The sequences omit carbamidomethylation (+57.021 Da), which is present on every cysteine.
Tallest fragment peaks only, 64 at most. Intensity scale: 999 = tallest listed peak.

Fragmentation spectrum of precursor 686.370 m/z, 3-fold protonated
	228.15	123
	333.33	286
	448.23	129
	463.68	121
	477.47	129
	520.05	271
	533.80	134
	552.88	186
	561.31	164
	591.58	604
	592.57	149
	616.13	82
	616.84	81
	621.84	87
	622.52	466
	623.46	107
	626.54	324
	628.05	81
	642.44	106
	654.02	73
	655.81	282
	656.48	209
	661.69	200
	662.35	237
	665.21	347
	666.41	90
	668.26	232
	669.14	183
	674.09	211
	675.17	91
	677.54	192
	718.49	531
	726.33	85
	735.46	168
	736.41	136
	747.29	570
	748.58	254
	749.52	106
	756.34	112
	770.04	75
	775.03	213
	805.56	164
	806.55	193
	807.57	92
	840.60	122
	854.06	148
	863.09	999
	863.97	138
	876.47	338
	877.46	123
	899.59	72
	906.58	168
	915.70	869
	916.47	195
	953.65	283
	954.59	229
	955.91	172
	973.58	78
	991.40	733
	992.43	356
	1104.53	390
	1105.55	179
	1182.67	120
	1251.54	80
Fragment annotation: b16++ 863.09, y16++ 915.70, y8 991.40, b11++ 591.58, y6 747.29, y12++ 718.49, b6 622.52, y9 1104.53, y8 M+1 992.43, y7 876.47, y10++ 626.54, y2 333.33, b9 953.65, b12++ 655.81, y13++ 775.03, b8 806.55, y9++ 552.88, y9 M+1 1105.55, b17++ 955.91, b7 735.46, y4 561.31, b15++ 805.56, b16-H2O++ 854.06, b10++ 533.80, y3 448.23, b9++ 477.47, b2 228.15, y7 M+1 877.46, b6 M+1 623.46, b8 M+1 807.57, y10 1251.54, y8-H2O 973.58
Assignment: VKPLAILAM(+15.99)IDEGELDWK (0.99)
Mods: oxidation on M9; Elemental formula: C94H153N21O28S; Bond coverage: 13 of 17; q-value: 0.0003; Residues the ladder does not order: V1-K2, P3-A5, G13-E14

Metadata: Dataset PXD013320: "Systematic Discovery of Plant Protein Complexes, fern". In terms of species, the sample is from Ceratopteris richardii. Recorded for this sample: run type: fraction series; material: frond extract; extract: native extract, size exclusion chromatography. Digested with trypsin. The peptides were measured on Orbitrap Fusion. Fragment masses are of low resolution, good to about 0.5 m/z.